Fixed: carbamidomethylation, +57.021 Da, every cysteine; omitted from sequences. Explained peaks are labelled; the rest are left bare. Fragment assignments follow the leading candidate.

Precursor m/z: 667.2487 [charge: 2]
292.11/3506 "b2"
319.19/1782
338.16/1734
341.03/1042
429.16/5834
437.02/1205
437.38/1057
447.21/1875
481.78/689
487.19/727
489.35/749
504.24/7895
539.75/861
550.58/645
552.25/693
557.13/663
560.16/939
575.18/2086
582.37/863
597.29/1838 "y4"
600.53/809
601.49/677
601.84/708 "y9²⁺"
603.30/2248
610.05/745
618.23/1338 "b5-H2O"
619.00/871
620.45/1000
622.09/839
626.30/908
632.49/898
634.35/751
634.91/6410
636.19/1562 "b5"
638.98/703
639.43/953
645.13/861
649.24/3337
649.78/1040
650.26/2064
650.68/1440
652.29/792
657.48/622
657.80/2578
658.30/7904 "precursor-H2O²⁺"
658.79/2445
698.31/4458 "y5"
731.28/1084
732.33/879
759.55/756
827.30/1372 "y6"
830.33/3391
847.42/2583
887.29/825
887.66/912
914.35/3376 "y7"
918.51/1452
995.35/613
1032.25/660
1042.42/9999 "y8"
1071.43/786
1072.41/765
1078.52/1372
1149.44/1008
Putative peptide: MCQSETCFDR
Estimated probability: 0.99
Next best: none found
Modifications: only the fixed ones
Formula: C51H80N16O20S3
Theoretical neutral mass: 1332.4897 Da
Error: -5.1 ppm
Explained intensity: 31%
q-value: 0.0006
Measured neutral mass: 1332.483 Da

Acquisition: This one is from Prymnesium parvum. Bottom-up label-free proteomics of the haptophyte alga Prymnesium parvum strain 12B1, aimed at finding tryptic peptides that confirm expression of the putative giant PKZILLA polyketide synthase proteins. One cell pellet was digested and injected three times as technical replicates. Peptides were produced with trypsin as the protease. Which instrument and fragmentation? Orbitrap Fusion and CID. MS2 resolution: low (0.5 m/z tolerance).